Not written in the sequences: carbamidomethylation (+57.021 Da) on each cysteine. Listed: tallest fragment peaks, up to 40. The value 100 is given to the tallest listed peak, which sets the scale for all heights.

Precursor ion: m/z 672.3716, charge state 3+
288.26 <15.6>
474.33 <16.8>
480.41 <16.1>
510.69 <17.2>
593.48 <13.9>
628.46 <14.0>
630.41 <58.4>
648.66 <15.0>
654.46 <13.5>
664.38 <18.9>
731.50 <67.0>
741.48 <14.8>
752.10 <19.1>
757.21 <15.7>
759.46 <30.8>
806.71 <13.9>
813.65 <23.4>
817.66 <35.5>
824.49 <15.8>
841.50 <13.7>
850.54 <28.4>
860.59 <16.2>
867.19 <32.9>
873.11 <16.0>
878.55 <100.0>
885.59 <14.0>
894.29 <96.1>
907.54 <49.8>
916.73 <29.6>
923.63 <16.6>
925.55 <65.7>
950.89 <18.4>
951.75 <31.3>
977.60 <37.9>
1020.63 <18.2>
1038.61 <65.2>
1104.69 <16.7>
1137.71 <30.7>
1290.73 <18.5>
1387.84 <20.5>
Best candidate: IAEADKPVTIVFTGVNGVGK - probable, 90%
Modifications: none | Chemical formula: C91H151N23O28 | Precursor mass error: -8.4 ppm | Intensity explained: 51% | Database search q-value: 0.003 | Precursor neutral mass: 2014.093 Da
Peak labels:
y5 474.33
y7 +GV 630.41
y8 +T 731.50
y9 +F 878.55
y10 +V 977.60
y13 +VTI 1290.73
y14 +P 1387.84
y19++ 951.75
b6 628.46
b8 +PV 824.49
b9 +T 925.55
b10 +I 1038.61
b11 +V 1137.71
y9-H2O 860.59
y10-H2O++ 480.41
b10-H2O 1020.63

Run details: Sample conditions: run type: fraction series; organism: Candidatus Nanohaloarchaeum antarcticus with Halorubrum lacusprofundi (enrichment co-culture); material: cells (whole cell protein extract); extract: SDS-PAGE gel slice, in-gel trypsin digest; fraction: gel slice 52-95 kDa. Protease for the digest: trypsin. MS/MS acquired on Orbitrap Fusion Lumos. Expect fragment mass errors of up to 0.5 m/z.